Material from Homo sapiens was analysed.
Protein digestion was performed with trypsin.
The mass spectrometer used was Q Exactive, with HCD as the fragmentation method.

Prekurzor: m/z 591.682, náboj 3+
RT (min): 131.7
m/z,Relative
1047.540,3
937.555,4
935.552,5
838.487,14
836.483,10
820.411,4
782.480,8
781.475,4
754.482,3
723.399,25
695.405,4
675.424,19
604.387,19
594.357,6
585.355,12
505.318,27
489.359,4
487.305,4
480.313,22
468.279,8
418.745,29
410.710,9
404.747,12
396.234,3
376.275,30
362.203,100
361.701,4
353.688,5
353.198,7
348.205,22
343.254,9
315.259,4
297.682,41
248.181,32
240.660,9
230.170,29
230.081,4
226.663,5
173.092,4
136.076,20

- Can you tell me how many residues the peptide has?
  The peptide has 11 residues.

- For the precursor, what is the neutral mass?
  Subtract 1.00728 from the m/z and multiply the result by 3: 1772.024 Da.

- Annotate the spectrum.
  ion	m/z
y1 +K[TMT6plex]	376.275
y2 +E	505.318
y3 +V	604.387
y4 +A	675.424
y5 +Y	838.487
y6 +V	937.555
b1 +[TMT6plex]-L	343.254
b2 +H	480.313
b2 2+	240.660
b3 +N	594.357
b3 2+	297.682
b4 +E	723.399
b4 2+	362.203
b5 +I	836.483
b5 2+	418.745
b6 +V	935.552
b6 2+	468.279
y2-H2O	487.305
b4-H2O 2+	353.198
b4-NH3 2+	353.688
a1	315.259
a4	695.405
imm Y	136.076
tag ion	230.170

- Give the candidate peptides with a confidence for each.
  1. [TMT6plex]-LHNEIVYAVEK[TMT6plex], probability 0.99

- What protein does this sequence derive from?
  E3 ubiquitin-protein ligase RNF213 (RNF213, Q63HN8), residues 4890 to 4900.

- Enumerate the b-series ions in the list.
  b1, b2, b3, b4, b5 and b6.

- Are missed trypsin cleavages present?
  Missed cleavages: none.